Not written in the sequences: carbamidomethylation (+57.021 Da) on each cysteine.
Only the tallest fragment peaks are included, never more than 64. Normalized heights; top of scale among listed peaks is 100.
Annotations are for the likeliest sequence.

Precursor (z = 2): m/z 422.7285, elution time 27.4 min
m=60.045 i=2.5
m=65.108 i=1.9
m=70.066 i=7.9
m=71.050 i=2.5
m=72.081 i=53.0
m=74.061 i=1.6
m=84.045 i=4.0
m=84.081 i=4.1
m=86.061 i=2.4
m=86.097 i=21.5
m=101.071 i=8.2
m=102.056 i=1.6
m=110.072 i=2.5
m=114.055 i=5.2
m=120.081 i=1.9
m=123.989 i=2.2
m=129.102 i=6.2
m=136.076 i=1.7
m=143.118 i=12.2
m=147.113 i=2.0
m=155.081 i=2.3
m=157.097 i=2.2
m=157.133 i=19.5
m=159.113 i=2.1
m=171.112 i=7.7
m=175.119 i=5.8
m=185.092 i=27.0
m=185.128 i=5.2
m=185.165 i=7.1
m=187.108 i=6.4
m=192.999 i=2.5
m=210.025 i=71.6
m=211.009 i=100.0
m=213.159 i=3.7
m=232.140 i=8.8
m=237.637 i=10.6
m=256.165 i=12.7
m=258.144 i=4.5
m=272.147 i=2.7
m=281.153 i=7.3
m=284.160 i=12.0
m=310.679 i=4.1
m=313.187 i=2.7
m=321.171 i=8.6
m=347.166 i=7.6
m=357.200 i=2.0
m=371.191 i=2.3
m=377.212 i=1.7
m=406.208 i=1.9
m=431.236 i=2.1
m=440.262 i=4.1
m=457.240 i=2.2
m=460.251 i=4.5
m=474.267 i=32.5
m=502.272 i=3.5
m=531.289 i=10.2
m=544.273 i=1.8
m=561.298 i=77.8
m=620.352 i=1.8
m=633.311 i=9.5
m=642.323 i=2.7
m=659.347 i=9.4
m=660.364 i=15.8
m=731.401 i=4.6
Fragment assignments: 175.119 = y1, 377.212 = y3, 474.267 = y4, 237.637 = y4++, 561.298 = y5, 281.153 = y5++, 660.364 = y6, 731.401 = y7, 114.055 = b1, 185.092 = b2, 284.160 = b3, 371.191 = b4, 457.240 = y4-NH3, 544.273 = y5-NH3, 272.147 = y5-H2O++, 357.200 = y7-H2O++, 86.061 = a1, 157.097 = a2, 256.165 = a3, 143.118 = int AV-CO, 159.113 = int VS-CO, 171.112 = int AV, 187.108 = int VS, 258.144 = int AVS, 60.045 = Imm-S, 70.066 = Imm-P, 72.081 = Imm-V, 74.061 = Imm-T
Assignment: [Acetyl]-AAVSPTTR
Probability: 99%
Close rivals: none
Mods: acetylation on the N-terminus
Theoretical neutral mass: 843.4450 Da
Precursor mass error: -3.1 ppm
Share of listed intensity explained: 48%
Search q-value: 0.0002
Protein's organism: Homo sapiens
Neutral mass: 843.442 Da
Order taken from the database: none

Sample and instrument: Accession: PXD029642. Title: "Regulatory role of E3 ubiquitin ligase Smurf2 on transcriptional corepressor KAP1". The sample material stems from Homo sapiens. Experimental condition: strain: HEK293T; material: cells; genotype: FLAG-KAP1 overexpression. Peptides were generated by digestion with trypsin. The spectra come from Q Exactive, and fragmentation was by HCD.